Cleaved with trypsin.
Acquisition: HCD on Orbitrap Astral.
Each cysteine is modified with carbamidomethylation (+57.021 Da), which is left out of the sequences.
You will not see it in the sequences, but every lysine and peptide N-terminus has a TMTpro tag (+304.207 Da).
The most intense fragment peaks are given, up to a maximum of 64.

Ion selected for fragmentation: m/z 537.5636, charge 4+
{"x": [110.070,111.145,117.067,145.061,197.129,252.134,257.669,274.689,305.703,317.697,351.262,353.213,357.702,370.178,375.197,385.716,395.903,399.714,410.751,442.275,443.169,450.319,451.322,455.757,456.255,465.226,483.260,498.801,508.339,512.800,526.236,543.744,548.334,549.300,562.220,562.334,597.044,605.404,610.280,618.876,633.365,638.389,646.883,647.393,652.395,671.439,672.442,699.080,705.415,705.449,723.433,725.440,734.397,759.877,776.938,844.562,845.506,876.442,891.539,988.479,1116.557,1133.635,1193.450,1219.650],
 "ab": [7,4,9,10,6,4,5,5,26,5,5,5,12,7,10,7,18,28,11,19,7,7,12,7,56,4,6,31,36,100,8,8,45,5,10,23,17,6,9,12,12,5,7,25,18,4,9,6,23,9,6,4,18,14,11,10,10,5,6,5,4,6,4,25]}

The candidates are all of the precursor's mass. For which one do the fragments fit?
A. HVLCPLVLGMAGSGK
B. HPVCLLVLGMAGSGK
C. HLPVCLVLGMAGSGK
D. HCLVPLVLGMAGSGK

B
b and y ions matched in the spectrum: 11 for A, 13 for B, 11 for C and 11 for D.

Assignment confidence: 99%
Peak annotations: 451.322 (y1+); 508.339 (y2+); 652.395 (y4+); 723.433 (y5+); 442.275 (b1+); 638.389 (b3+); 399.714 (b4++); 456.255 (b5++); 512.800 (b6++); 562.334 (b7++); 618.876 (b8++); 647.393 (b9++); 776.938 (b12++); 317.697 (y4-H2O++); 705.415 (y5-H2O+); 353.213 (y5-H2O++); 117.067 (int. GS-CO); 145.061 (int. GS); 197.129 (int. PV); 110.070 (imm H)